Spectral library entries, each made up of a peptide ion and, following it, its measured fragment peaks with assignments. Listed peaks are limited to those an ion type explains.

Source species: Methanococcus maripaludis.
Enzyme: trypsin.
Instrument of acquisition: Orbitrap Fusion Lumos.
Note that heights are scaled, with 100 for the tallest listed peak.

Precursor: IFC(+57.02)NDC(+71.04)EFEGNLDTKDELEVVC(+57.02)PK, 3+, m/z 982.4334
- 120.0799  65% = immonium F
- 129.1013  25% = y1-H2O
- 130.0858  5% = y1-NH3
- 133.0421  27% = immonium C(cam)
- 147.1120  17% = y1
- 226.1541  18% = y2-H2O
- 229.1180  4% = int. LD
- 233.1638  98% = a2
- 243.1330  5% = int. EL
- 244.1647  100% = y2
- 261.1589  36% = b2
- 275.0806  17% = int. C(+57.02)N
- 277.1164  6% = int. EF
- 280.1088  5% = int. FC(+57.02)-CO
- 290.0795  11% = int. DC(+71.04)
- 308.1058  18% = int. FC(+57.02)
- 386.1863  8% = y3-H2O
- 390.1079  29% = int. C(+57.02)ND
- 404.1240  8% = int. NDC(+71.04)
- 404.1951  59% = y3
- 421.1895  12% = b3
- 503.2642  18% = y4
- 602.3298  16% = y5
- 731.3725  10% = y6
- 844.4579  12% = y7
- 858.9279  9% = y15++
- 895.7198  5% = y22+++
- 923.4385  9% = y16++
- 973.4885  10% = y8
- 996.9817  14% = y17++
- 997.4798  22% = y17++ isotope
- 1061.4883  6% = y18++
- 1088.5237  24% = y9
- 1148.5236  10% = y19++
- 1149.0258  22% = y19++ isotope
- 1206.0449  11% = y20++
- 1206.5380  24% = y20++ isotope
- 1216.6117  10% = y10
- 1263.0529  10% = y21++
- 1263.5540  25% = y21++ isotope
- 1317.6615  12% = y11
- 1318.6642  13% = y11 isotope
- 1334.5538  6% = y22-NH3++
- 1335.0626  13% = y22-NH3++ isotope
- 1343.0651  17% = y22++
- 1343.5737  48% = y22++ isotope
- 1432.6895  9% = y12
- 1716.8383  8% = y15
Probability correct: 90%